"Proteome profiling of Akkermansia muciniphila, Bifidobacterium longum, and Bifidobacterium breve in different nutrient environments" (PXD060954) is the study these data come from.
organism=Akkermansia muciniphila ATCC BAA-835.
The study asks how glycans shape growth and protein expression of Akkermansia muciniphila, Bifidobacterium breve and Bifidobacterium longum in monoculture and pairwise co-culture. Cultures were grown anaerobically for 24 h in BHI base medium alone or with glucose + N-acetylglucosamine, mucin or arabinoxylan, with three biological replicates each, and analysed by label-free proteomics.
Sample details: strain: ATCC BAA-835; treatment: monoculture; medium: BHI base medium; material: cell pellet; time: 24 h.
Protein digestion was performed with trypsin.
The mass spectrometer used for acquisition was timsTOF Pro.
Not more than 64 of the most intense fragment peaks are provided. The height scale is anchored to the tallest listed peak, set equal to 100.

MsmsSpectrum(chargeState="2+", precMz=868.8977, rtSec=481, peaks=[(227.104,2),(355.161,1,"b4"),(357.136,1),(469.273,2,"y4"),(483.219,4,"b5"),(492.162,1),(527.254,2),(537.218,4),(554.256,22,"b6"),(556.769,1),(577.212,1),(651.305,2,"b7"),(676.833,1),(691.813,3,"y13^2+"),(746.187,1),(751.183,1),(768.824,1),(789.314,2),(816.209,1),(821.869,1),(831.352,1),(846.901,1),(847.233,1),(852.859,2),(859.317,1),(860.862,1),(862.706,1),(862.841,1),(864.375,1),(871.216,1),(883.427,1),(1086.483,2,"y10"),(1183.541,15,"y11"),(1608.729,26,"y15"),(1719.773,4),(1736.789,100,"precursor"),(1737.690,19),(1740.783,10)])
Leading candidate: GAPEQAPPDSGTC(+57.02)PPQK (strong, 90%)
PTMs: carbamidomethylation on C13; Molecular formula: C72H113N21O27S; Monoisotopic mass: 1735.7835 Da; Explained intensity: 72%; Protein match: Uncharacterized protein (Amuc_0364, B2UMZ7); Position in protein: 43-59; Order not shown by the fragments: G1-A2, P3-E4, P8-C13, P14-K17